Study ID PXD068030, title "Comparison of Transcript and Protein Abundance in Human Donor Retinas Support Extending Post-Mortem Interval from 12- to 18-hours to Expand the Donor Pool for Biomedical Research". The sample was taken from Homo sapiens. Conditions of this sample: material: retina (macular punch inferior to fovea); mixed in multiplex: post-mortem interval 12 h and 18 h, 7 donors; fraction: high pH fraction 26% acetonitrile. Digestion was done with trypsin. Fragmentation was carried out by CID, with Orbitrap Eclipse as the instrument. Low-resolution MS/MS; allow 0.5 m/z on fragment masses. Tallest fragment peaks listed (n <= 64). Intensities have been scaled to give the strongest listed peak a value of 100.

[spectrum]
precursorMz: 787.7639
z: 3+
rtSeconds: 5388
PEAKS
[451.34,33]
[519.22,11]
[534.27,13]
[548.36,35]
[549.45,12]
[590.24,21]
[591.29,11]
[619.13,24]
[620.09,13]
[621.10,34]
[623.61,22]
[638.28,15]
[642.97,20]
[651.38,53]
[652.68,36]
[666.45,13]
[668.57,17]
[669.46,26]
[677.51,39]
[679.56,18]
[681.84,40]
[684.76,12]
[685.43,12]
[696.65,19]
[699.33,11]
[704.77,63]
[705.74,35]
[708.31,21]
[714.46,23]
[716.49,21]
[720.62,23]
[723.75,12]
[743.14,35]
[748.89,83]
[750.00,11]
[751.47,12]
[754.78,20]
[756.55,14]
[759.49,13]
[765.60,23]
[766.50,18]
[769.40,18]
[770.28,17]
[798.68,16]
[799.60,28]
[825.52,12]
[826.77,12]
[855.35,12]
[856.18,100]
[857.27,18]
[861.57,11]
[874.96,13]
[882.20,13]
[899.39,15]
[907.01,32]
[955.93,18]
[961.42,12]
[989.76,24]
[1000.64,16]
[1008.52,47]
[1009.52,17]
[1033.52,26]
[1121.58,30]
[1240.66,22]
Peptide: (tmtpro)-DVFQVDIPEHLIPLGHEV
Chance of being right: 98%
Mods: a TMTpro tag on the N-terminus | Molecular formula: C103[13C]7H170N24[15N]2O31 | Monoisotopic mass: 2360.2701 Da | Precursor mass error: -0.1 ppm | Bonds covered: 10 of 17 | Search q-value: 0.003 | Neutral mass: 2360.270 Da
Annotation: 856.18 [b12 2+] | 748.89 [b17 3+] | 651.38 [y6] | 1008.52 [b6] | 677.51 [y12 2+] | 743.14 [b10 2+] | 621.10 [y11 2+] | 1121.58 [b7] | 799.60 [b11 2+] | 989.76 [b15 2+] | 1240.66 [y11] | 1009.52 [b6 isotope] | 638.28 [a3] | 666.45 [b3] | 961.42 [b14 2+] | 519.22 [b2]